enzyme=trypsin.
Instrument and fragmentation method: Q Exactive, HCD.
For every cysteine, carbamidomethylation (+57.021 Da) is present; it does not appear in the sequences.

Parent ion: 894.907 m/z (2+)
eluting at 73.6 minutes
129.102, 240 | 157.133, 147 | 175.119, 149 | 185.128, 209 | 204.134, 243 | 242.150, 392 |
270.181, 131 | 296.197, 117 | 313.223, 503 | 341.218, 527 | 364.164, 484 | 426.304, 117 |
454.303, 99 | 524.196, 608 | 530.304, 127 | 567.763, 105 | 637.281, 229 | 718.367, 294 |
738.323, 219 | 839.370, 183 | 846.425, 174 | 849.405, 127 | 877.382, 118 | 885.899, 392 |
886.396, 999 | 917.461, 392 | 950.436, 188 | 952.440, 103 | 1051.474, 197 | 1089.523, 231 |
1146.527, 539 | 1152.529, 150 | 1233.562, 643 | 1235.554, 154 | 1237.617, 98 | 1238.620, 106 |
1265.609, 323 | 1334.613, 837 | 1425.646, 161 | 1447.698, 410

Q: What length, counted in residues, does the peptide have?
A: 14 residues in total.

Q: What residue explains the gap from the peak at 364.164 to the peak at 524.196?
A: A gap of 160.032 fits cysteine (C) with carbamidomethylation, residue mass 160.031.

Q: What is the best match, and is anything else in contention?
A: QFRNCMLTTLCCGK
Certainty: 99%

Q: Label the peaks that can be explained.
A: 129.102: y1-H2O+ | 204.134: y2+ | 364.164: y3+ | 524.196: y4+ | 567.763: b9-H2O++ | 637.281: y5+ | 738.323: y6+ | 839.370: y7+ | 885.899: prec-H2O++ | 886.396: prec-NH3++ | 950.436: b7+ | 1051.474: b8+ | 1152.529: b9+ | 1237.617: a10+ | 1238.620: a10+ M+1 | 1265.609: b10+ | 1425.646: b11+
Likely interfering peptide: AIGVLTSGGDAQGMNAAVR, 2+, precursor 894.46. Ions: 175.119: y1+ | 185.128: b2+ | 242.150: b3+ | 341.218: b4+ | 454.303: b5+ | 530.304: y5+ | 718.367: y7+ | 846.425: y8+ | 917.461: y9+ | 1146.527: y12+ | 1233.562: y13+ | 1334.613: y14+ | 1447.698: y15+